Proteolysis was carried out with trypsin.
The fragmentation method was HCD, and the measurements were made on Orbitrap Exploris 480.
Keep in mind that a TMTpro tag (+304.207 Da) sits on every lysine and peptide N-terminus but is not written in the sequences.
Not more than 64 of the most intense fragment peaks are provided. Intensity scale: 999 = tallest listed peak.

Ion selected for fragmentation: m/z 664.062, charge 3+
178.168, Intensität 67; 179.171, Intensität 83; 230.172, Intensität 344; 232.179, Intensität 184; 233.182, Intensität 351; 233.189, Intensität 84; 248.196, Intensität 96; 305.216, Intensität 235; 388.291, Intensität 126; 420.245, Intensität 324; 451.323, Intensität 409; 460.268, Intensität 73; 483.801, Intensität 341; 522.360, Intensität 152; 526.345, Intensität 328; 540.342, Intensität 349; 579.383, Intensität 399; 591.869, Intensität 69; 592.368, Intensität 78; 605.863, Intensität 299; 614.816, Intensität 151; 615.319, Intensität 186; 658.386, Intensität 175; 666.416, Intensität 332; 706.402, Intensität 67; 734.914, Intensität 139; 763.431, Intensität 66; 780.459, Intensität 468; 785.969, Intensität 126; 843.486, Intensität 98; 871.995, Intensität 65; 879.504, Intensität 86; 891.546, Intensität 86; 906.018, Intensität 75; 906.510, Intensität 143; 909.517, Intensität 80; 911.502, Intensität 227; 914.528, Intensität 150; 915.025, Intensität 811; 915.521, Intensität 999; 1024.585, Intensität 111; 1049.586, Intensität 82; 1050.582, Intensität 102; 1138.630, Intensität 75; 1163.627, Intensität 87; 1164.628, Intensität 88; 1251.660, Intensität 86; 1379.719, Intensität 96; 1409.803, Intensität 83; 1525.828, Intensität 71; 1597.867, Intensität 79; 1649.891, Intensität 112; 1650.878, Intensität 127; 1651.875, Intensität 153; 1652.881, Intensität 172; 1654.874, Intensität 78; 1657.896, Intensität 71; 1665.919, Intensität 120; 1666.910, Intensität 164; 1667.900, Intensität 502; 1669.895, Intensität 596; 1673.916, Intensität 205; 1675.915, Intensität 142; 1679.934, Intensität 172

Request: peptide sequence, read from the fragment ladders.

From precursor m/z 664.062 and charge 3+, the neutral mass comes to 1989.164 Da.

We read the y series from the C-terminus, starting from water plus a proton (19.018):
y1 451.323: +432.305 = K(+304.21)
y2 522.360: +71.037 = A
y3 579.383: +57.023 = G
y4 666.416: +87.033 = S
y5 780.459: +114.043 = N
y6 911.502: +131.043 = M
y7 1024.585: +113.083 = L/I
y8 1138.630: +114.045 = N
Difference between MH+ and the last y ion: 851.54 = a gap that could be D + K(+304.21), after taking off the terminal +304.21

The steps fix [851.54]NLMNSGAK, where a mass stands for residues that they leave open. L stands for leucine or isoleucine, which have the same mass.

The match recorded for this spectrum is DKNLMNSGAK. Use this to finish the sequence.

- (tmtpro)-DK(tmtpro): calculated 851.536, observed 851.54
The peptide's calculated mass is 1989.150 Da.

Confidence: very strong, 99%
Explained peaks: 451.323 (y1+ +K) | 522.360 (y2+ +A) | 579.383 (y3+ +G) | 666.416 (y4+ +S) | 780.459 (y5+ +N) | 911.502 (y6+ +M) | 1024.585 (y7+ +L) | 1138.630 (y8+ +N) | 785.969 (y9++ +K) | 420.245 (b1+ +D) | 483.801 (b3++ +KN) | 540.342 (b4++ +L) | 605.863 (b5++ +M) | 706.402 (b7++ +NS) | 734.914 (b8++ +G) | 763.431 (y5-NH3+) | 658.386 (p-NH3+++) | 305.216 (intact tag)